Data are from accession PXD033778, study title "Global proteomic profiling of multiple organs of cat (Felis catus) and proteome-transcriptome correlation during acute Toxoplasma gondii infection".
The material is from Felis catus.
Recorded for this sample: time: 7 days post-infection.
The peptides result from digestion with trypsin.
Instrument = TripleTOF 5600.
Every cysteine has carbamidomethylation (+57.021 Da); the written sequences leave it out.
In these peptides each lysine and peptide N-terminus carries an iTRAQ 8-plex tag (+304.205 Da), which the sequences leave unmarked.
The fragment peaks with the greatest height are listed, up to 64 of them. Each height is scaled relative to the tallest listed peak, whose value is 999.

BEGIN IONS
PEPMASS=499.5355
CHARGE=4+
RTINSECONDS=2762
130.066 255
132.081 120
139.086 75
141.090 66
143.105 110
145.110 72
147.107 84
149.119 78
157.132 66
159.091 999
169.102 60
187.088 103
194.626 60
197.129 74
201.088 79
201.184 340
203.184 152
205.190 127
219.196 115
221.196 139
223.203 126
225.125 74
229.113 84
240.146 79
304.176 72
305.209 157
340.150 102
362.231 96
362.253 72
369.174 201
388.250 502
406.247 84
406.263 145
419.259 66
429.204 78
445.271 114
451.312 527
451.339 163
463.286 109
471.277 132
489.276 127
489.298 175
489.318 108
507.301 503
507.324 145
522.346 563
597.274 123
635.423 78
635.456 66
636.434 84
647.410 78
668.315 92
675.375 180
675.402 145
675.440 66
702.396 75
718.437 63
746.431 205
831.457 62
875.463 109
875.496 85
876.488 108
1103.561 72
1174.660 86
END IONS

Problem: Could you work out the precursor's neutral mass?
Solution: Multiplying (m/z − 1.00728) by 4 gives a neutral mass of 1994.113 Da.

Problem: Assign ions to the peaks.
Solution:
| m/z | ion |
|---|---|
| 451.312 | y1 |
| 522.346 | y2 |
| 635.423 | y3 |
| 406.263 | b1 |
| 507.301 | b2 |
| 675.402 | b4 |
| 746.431 | b5 |
| 875.463 | b6 |
| 1103.561 | b8 |
| 489.298 | b2-H2O |
| 369.174 | int(PAAE) |
| 159.091 | imm W |
| 305.209 | whole tag |

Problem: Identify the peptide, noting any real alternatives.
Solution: TTPAAELDAWLAK
Estimated probability: 99%
Other contenders: none

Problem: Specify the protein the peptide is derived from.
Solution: Basophilic leukemia-expressed protein (C11orf68, A0ABI7ZR44), residues 83 to 95.